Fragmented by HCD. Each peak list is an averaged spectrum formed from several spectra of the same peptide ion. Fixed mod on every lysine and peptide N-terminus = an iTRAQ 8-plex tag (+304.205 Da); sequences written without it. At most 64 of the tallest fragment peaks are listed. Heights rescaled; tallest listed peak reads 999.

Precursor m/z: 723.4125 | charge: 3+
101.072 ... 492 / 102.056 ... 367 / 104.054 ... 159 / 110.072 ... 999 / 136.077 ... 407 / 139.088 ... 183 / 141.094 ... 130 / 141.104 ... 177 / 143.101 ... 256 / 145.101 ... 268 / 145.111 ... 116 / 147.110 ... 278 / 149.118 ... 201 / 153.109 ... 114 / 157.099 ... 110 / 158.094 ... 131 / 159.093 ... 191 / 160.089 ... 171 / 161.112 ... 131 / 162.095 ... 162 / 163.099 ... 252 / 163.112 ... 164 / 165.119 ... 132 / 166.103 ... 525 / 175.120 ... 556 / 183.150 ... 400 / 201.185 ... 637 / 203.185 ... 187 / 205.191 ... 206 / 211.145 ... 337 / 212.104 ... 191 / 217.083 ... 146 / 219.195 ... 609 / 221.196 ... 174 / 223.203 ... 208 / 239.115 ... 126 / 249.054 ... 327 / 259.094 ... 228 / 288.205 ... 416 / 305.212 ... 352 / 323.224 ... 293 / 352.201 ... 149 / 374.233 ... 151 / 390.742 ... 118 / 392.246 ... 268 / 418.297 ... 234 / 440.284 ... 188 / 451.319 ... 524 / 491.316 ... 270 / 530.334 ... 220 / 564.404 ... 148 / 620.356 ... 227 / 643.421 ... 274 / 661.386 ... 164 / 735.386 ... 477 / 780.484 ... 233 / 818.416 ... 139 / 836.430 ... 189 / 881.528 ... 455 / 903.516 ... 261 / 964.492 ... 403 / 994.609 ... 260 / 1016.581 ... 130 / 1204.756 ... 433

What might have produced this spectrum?
  SVEDTQPLITHLIELR: 0.99

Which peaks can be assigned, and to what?
101.072 -> imm. Q | 102.056 -> imm. E | 110.072 -> imm. H | 158.094 -> y1-NH3 | 175.120 -> y1 | 288.205 -> y2 | 305.212 -> whole tag | 352.201 -> ITH internal | 390.742 -> y6²⁺ | 392.246 -> b1 | 491.316 -> b2 | 530.334 -> y4 | 620.356 -> b3 | 643.421 -> y5 | 735.386 -> b4 | 780.484 -> y6 | 818.416 -> b5-H2O | 836.430 -> b5 | 881.528 -> y7 | 964.492 -> b6 | 994.609 -> y8 | 1204.756 -> y10